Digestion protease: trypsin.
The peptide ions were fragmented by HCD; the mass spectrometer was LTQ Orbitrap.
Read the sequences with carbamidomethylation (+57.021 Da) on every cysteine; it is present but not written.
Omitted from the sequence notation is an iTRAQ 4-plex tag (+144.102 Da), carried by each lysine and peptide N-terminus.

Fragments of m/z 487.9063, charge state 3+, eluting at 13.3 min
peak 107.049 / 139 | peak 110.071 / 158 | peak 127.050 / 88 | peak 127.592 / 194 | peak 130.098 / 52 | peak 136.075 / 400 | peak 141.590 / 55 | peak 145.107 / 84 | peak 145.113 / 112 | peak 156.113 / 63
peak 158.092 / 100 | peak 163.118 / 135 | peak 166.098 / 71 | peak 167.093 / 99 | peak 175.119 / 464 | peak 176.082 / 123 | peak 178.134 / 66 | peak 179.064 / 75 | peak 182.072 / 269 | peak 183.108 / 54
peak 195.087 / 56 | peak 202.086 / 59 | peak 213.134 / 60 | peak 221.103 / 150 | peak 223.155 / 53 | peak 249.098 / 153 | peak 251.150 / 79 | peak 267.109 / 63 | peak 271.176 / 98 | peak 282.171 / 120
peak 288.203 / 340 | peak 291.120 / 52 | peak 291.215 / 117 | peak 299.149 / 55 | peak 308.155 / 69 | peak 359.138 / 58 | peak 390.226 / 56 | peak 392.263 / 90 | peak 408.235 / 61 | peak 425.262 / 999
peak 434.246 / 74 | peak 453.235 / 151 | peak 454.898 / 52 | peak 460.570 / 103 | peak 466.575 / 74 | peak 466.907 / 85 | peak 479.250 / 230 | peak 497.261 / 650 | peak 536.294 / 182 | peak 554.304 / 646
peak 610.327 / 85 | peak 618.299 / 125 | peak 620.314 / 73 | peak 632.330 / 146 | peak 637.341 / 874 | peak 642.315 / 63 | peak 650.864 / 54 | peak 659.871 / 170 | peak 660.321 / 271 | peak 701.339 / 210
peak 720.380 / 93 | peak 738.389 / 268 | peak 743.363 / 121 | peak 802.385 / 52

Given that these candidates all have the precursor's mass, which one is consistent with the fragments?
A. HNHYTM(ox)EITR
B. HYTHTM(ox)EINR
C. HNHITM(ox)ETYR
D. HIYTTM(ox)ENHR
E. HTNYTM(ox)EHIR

E
Matched b and y fragment ions: 3 for A, 3 for B, 3 for C, 3 for D and 11 for E.

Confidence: very strong, 99%
Fragment assignments:
- 110.07: immonium H
- 136.08: immonium Y
- 141.59: b(1)^2
- 158.09: y(1)-NH3
- 175.12: y(1)
- 183.11: b(2)-H2O^2
- 213.13: y(3)^2
- 223.16: internal HI-CO
- 249.10: internal EH-H2O
- 251.15: internal HI
- 267.11: internal EH
- 271.18: y(2)-NH3
- 282.17: b(1)
- 288.20: y(2)
- 408.24: y(3)-NH3
- 425.26: y(3)
- 466.58: parent-CH4SO^3
- 466.91: parent-CH4SO^3 13C
- 479.25: b(3)-H2O
- 497.26: b(3)
- 536.29: y(4)-H2O
- 554.30: y(4)
- 632.33: a(4)
- 637.34: y(5)-CH4SO
- 642.32: b(4)-H2O
- 660.32: b(4)
- 701.34: y(5)
- 738.39: y(6)-CH4SO
- 743.36: b(5)-H2O
- 802.39: y(6)